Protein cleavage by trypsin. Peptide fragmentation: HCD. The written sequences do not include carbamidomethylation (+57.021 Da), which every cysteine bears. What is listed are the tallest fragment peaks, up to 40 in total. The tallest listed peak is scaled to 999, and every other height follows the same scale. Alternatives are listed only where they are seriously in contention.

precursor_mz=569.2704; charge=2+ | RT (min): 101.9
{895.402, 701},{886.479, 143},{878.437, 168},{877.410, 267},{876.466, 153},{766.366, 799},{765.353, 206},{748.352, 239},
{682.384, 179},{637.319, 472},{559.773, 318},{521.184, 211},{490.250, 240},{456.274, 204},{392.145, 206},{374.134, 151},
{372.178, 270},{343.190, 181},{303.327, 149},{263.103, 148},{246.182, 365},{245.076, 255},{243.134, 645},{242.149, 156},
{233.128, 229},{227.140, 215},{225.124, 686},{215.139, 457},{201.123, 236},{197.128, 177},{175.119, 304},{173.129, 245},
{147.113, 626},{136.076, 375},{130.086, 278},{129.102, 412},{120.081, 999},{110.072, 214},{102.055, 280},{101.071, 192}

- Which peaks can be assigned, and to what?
  F immonium 120.081, y6 766.366, y7 895.402, b2-H2O 225.124, b2 243.134, y1 147.113, y5 637.319, a2 215.139, y1-H2O 129.102, y2 246.182, a1 102.055, y1-NH3 130.086, b3 372.178, int(DE) 245.076, y4 490.250, y6-H2O 748.352, int(EEFD) 521.184, int(EFD) 392.145, int(EFD-H2O) 374.134, int(FD) 263.103

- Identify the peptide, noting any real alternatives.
  [Acetyl]-SLEEFDEVK - 99%

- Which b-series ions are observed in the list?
  b2 and b3.

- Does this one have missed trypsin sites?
  Missed sites: 0.

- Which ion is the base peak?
  The peak at m/z 120.081 comes from F immonium, that is, the immonium ion of phenylalanine.

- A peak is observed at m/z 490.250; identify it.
  The m/z 490.250 peak is y4, meaning the last 4 residues (DEVK), charge 1+.